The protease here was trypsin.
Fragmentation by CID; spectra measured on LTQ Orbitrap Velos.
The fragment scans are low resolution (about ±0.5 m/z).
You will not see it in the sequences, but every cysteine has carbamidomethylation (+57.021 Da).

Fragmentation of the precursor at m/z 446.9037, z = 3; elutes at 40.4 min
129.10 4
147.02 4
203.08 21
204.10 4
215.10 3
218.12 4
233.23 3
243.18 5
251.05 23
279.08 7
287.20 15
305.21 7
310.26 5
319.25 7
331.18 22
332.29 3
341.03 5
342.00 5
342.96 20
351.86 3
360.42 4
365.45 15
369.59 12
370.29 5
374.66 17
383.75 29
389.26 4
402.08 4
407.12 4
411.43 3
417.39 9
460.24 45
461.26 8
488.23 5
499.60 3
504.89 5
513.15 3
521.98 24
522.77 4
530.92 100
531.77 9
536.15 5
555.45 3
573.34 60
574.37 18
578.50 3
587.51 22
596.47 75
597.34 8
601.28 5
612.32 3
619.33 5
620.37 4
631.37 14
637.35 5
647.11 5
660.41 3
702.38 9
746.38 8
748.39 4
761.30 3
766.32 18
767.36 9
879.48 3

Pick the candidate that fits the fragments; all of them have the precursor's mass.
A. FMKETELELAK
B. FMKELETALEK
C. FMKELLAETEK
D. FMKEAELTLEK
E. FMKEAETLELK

Choice A (FMKETELELAK).

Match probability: 99%
Labelled peaks: 129.10 = y1-H2O | 147.02 = y1 | 218.12 = y2 | 251.05 = a2 | 279.08 = b2 | 287.20 = y5²⁺ | 319.25 = b5²⁺ | 331.18 = y3 | 351.86 = y6²⁺ | 374.66 = b6-H2O²⁺ | 383.75 = b6²⁺ | 389.26 = b3-H2O | 407.12 = b3 | 460.24 = y4 | 461.26 = y4+i | 504.89 = b8²⁺ | 521.98 = y9-H2O²⁺ | 530.92 = y9²⁺ | 536.15 = b4 | 573.34 = y5 | 574.37 = y5+i | 596.47 = y10²⁺ | 637.35 = b5 | 702.38 = y6 | 766.32 = b6 | 767.36 = b6+i | 879.48 = b7